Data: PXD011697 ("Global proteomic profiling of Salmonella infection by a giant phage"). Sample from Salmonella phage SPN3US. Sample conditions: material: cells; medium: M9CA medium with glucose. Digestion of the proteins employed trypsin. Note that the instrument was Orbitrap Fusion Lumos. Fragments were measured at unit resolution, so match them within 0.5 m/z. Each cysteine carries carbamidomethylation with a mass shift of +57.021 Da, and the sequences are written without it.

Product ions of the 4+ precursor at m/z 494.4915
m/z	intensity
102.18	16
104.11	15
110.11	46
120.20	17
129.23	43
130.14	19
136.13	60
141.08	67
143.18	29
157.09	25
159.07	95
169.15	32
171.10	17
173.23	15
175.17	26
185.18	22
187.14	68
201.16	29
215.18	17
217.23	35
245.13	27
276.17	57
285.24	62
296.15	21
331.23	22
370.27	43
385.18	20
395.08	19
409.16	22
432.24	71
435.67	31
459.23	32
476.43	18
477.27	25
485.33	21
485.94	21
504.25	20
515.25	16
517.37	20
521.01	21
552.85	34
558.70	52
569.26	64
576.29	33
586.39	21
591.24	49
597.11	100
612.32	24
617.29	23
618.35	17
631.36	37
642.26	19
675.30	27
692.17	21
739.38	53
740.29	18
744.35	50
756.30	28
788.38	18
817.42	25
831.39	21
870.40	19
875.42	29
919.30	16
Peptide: GEDLREQNYMGLHTVGR, 0.99
Calculated mass: 1973.9378 Da; Matched intensity: 42%; Bond coverage: 10 of 16; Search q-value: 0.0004; Measured neutral mass: 1973.937 Da
Ions assigned: 175.17 is y1, 331.23 is y3, 432.24 is y4, 569.26 is y5, 739.38 is y7, 370.27 is y7++, 870.40 is y8, 435.67 is y8++, 517.37 is y9++, 521.01 is y13+++, 558.70 is y14+++, 597.11 is y15+++, 187.14 is b2, 157.09 is y1-H2O, 215.18 is y2-NH3, 159.07 is a2, 104.11 is immonium M, 110.11 is immonium H, 136.13 is immonium Y, 740.29 is y7 13C